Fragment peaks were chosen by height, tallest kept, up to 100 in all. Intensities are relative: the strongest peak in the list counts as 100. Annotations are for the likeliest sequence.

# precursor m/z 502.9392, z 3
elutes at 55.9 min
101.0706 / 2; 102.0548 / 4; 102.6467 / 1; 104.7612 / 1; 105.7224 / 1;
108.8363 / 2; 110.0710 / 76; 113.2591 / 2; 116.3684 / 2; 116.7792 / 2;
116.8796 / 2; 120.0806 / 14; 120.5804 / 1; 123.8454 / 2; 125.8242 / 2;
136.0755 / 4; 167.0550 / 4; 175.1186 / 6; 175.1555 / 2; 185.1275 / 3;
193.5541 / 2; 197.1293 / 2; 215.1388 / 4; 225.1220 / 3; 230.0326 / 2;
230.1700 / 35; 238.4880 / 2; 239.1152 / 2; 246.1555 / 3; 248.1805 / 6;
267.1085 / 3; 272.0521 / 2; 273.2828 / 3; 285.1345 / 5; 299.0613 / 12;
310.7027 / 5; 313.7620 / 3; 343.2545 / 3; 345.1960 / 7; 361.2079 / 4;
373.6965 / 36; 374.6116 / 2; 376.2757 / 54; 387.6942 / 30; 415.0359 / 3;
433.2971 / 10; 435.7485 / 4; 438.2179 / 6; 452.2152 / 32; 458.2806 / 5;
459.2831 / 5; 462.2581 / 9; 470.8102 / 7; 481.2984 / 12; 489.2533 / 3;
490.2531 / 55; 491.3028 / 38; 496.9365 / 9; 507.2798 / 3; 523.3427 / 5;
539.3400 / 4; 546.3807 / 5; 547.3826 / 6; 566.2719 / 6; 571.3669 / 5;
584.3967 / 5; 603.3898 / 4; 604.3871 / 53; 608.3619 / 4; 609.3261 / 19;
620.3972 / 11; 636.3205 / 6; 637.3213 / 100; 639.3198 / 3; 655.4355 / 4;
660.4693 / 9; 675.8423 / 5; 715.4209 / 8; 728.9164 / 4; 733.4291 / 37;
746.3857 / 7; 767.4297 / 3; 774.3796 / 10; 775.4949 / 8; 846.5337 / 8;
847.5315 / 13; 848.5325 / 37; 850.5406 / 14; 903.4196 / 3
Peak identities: Imm-E at 102.0548, Imm-H at 110.0710, Imm-F at 120.0806, whole tag at 230.1700, int(HE-CO) at 239.1152, y2²⁺ at 246.1555, int(HE) at 267.1085, int(FH) at 285.1345, b1 at 361.2079, y1 at 376.2757, b4²⁺ at 387.6942, y5²⁺ at 435.7485, b5²⁺ at 452.2152, a2 at 462.2581, b2 at 490.2531, y2 at 491.3028, precursor-H2O³⁺ at 496.9365, b7²⁺ at 566.2719, y3 at 604.3871, a3 at 609.3261, b3 at 637.3213, y4-H2O at 715.4209, y4 at 733.4291, a4 at 746.3857, b4 at 774.3796, b5 at 903.4196
Assignment: (+229.16)-MEFHELDK(+229.16) (very strong, 99%)
Modified residues: a TMT 6/10/11-plex tag on the N-terminus and a TMT 6/10/11-plex tag on K8; Chemical formula: C62[13C]8H109N13[15N]2O19S; Source protein: Phosphomannomutase (PMM2, A0ABI7WPV6); Protein positions: 142-149; Taxon: Felis catus; Precursor neutral mass: 1505.796 Da; Order not fixed by the main ion series: none

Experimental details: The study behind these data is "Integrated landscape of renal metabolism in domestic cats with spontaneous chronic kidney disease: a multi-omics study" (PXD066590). Sample: Felis catus. Sample details: material: kidney medulla. Digestion: trypsin. The mass spectrometer was Orbitrap Fusion Lumos.